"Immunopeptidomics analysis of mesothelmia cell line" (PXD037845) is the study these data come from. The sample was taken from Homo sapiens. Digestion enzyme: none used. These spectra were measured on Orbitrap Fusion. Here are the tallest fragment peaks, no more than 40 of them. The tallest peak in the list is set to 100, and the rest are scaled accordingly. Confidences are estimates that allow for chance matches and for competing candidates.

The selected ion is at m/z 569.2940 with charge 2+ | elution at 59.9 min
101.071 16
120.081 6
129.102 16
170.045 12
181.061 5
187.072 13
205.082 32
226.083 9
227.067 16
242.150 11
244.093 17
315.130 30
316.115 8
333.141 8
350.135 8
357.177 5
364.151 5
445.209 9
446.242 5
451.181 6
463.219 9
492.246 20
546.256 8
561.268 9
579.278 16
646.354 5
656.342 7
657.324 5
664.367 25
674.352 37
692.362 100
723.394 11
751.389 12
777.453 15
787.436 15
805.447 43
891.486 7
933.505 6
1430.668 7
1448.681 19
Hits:
1) KTFDSLIQDA [99%]
PTMs: none
Calculated monoisotopic mass: 1136.5714 Da
Error: +1.8 ppm
Explained intensity: 75%
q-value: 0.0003
Peak assignments:
| m/z | ion |
|---|---|
| 101.071 | Q immonium |
| 120.081 | F immonium |
| 187.072 | y2-H2O |
| 205.082 | y2 |
| 242.150 | internal-IQ |
| 244.093 | internal-QD |
| 315.130 | y3-H2O |
| 316.115 | y3-NH3 |
| 333.141 | y3 |
| 350.135 | internal-FDS |
| 357.177 | internal-IQD |
| 364.151 | internal-TFD |
| 451.181 | internal-TFDS |
| 463.219 | internal-FDSL |
| 492.246 | b4 |
| 561.268 | b5-H2O |
| 579.278 | b5 |
| 664.367 | a6 |
| 674.352 | b6-H2O |
| 692.362 | b6 |
| 777.453 | a7 |
| 787.436 | b7-H2O |
| 805.447 | b7 |
| 933.505 | b8 |